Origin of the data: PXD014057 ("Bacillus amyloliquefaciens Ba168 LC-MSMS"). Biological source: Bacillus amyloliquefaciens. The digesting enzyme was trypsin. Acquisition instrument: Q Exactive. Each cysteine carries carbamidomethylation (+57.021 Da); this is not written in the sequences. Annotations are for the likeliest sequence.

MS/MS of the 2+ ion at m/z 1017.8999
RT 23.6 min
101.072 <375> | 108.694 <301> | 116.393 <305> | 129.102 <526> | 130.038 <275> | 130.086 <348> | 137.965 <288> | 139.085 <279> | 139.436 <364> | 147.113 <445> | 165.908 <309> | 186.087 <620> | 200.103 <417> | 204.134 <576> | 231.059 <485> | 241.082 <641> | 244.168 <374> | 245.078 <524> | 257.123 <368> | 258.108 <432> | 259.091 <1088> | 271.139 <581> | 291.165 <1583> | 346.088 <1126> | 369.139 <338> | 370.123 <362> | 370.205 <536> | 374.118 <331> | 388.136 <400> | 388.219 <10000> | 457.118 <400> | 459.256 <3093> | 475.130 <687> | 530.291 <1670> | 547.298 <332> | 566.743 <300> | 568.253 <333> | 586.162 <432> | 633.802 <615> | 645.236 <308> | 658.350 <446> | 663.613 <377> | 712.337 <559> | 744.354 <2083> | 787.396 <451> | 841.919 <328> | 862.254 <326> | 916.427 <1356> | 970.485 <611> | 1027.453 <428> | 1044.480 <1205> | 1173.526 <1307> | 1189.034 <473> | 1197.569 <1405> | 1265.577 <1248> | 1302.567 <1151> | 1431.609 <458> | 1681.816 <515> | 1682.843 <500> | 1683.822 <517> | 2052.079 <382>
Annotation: 147.113 y1, 204.134 y2, 291.165 y3, 388.219 y4, 459.256 y5, 530.291 y6, 658.350 y7, 787.396 y8, 916.427 y9, 1044.480 y10, 1173.526 y11, 1302.567 y12, 1431.609 y13, 231.059 b2, 346.088 b3, 475.130 b4, 862.254 b7, 129.102 y1-H2O, 130.086 y1-NH3, 370.205 y4-H2O, 1027.453 y10-NH3, 457.118 b4-H2O, 586.162 b5-H2O, 200.103 int. QA, 241.082 int. EE-H2O, 245.078 int. DE, 258.108 int. EQ, 259.091 int. EE, 271.139 int. QAA, 370.123 int. EEE-H2O, 374.118 int. DEE, 388.136 int. EEE, 101.072 Imm-Q
Top candidate: DDDEEEEEQEEQAAPSGK (99%)
Mods: none | Theoretical neutral mass: 2033.7821 Da | Mass error: +1.5 ppm | Cleavages seen: 16 of 17 | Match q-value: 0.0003 | Observed mass: 2033.785 Da | Order taken from the database: none